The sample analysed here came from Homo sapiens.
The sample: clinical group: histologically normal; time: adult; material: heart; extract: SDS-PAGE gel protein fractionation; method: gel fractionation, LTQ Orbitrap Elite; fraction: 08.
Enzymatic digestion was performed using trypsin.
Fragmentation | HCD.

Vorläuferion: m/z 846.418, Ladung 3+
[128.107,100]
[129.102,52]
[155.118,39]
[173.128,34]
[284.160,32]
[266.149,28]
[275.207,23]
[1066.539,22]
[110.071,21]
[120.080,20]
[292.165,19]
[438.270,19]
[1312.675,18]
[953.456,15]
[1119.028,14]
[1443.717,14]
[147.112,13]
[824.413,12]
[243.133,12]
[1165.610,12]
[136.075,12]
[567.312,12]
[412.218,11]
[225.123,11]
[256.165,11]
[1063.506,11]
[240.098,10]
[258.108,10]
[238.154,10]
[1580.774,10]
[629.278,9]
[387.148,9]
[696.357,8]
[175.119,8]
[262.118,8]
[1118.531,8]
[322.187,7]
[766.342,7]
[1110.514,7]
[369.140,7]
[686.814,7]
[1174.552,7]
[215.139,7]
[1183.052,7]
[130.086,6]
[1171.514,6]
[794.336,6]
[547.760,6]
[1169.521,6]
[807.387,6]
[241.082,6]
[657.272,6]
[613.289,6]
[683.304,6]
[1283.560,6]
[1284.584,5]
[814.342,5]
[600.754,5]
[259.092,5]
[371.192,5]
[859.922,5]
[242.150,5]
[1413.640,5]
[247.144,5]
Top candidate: [Acetyl]-LQQFFNHHMFVLEQEEYKK (confidence 99%)
Calculated mass: 2536.2209 Da
Measured neutral mass: 2536.232 Da
Order not shown by the fragments: L1-Q2, F4-H7
Peak annotations:
110.071: immonium H
120.080: immonium F
128.107: a1
129.102: y1-H2O
130.086: y1-NH3
136.075: immonium Y
147.112: y1
215.139: int(LE-CO)
225.123: int(LE-H2O)
240.098: int(EQ-H2O)
241.082: int(EE-H2O)
243.133: int(LE)
247.144: int(FV)
256.165: a2
258.108: int(EQ)
259.092: int(EE)
262.118: int(FN)
266.149: b2-H2O
275.207: y2
284.160: b2
292.165: int(YK)
369.140: int(EQE-H2O)
371.192: int(LEQ)
387.148: int(EQE)
412.218: b3
438.270: y3
547.760: b8²⁺
567.312: y4
686.814: b10²⁺
696.357: y5
807.387: y6-NH3
824.413: y6
953.456: y7
1063.506: y16²⁺
1066.539: y8
1118.531: y17-H2O²⁺
1119.028: y17-NH3²⁺
1165.610: y9
1183.052: y18-NH3²⁺
1312.675: y10
1443.717: y11
1580.774: y12